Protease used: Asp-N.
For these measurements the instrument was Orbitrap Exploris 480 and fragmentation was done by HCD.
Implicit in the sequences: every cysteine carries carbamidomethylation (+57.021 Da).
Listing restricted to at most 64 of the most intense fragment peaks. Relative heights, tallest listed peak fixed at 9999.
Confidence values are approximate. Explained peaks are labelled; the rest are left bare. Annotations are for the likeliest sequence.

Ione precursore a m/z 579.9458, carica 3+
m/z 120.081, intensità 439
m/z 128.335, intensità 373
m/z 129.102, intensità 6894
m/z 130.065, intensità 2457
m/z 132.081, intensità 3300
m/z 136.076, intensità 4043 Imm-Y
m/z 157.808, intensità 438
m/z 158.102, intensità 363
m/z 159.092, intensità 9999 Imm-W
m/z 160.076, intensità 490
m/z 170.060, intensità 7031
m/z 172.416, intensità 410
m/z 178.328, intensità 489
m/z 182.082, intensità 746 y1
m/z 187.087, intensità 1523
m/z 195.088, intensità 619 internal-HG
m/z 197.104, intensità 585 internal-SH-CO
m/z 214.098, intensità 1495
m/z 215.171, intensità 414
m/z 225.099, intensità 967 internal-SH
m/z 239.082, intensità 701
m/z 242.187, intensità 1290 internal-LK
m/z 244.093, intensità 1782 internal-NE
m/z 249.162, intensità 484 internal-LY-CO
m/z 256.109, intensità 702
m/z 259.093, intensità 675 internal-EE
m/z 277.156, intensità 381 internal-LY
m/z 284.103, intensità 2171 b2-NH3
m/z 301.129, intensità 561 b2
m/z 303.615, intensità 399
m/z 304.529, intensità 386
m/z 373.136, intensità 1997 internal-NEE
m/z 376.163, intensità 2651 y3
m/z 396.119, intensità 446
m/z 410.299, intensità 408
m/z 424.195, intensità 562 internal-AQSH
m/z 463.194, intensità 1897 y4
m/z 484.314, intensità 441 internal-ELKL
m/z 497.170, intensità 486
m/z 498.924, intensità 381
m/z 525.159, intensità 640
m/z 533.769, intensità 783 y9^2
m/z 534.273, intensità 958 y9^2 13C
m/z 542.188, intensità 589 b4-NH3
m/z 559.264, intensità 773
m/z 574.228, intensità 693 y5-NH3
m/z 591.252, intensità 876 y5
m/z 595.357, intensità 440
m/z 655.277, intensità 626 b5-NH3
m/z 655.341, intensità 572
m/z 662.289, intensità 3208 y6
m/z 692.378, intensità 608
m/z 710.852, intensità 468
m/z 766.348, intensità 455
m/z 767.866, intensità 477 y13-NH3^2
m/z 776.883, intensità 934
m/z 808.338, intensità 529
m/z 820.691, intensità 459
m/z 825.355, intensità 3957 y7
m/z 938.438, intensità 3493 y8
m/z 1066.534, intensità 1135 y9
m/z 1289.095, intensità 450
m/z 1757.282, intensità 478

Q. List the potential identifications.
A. WNEELKLYAQSHGY (prob. 0.99)

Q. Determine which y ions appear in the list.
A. y1, y3, y4, y5, y6, y7, y8 and y9.